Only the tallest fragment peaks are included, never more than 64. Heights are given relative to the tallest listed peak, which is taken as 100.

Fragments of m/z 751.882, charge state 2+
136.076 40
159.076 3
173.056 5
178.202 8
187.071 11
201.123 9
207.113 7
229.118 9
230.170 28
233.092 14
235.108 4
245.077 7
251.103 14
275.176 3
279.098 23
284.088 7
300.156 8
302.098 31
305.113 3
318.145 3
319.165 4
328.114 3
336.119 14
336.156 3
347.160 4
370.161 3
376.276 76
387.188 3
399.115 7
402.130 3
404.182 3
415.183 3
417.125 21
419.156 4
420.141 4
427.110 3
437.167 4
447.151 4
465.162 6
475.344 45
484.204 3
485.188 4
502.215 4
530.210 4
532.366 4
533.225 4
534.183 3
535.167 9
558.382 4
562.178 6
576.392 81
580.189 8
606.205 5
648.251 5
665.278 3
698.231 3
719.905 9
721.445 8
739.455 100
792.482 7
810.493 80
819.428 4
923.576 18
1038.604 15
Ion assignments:
mz,ion
376.276,y1
475.344,y2
576.392,y3
739.455,y4
810.493,y5
923.576,y6
1038.604,y7
279.098,b2
336.119,b3
465.162,b4
580.189,b5
558.382,y3-H2O
721.445,y4-H2O
792.482,y5-H2O
447.151,b4-H2O
562.178,b5-H2O
251.103,a2
437.167,a4
159.076,internal GE-CO
173.056,internal DG
187.071,internal GE
201.123,internal TV
207.113,internal AY-CO
229.118,internal DL
235.108,internal AY
245.077,internal ED
284.088,internal DGE-H2O
300.156,internal DLA
302.098,internal DGE
318.145,internal AYT-H2O
336.156,internal AYT
415.183,internal GEDL
417.125,internal DGED
136.076,immonium Y
230.170,tag ion
Shortlist: {"YDGEDLAYTVK(+229.16)": "99%"}
Mods: a TMT 6/10/11-plex tag on K11
Bond coverage: 9 of 10
Protein match: Fibronectin type-III domain-containing protein 3A (Fndc3a, Q8BX90)
Taxon: Mus musculus
Observed mass: 1501.749 Da
Residues the ladder does not order: Y1-D2

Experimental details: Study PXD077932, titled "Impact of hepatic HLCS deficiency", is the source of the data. Sample origin: Mus musculus. The sample: run type: fraction series; material: liver; genotype: Hlcs floxed; time: 24 h fasted; tmt mix: eGFP-injected control and iCre-injected Hlcs liver knockout; fraction: 10. Digestion was done with trypsin. Note that the data were acquired on Orbitrap Fusion Lumos with HCD fragmentation.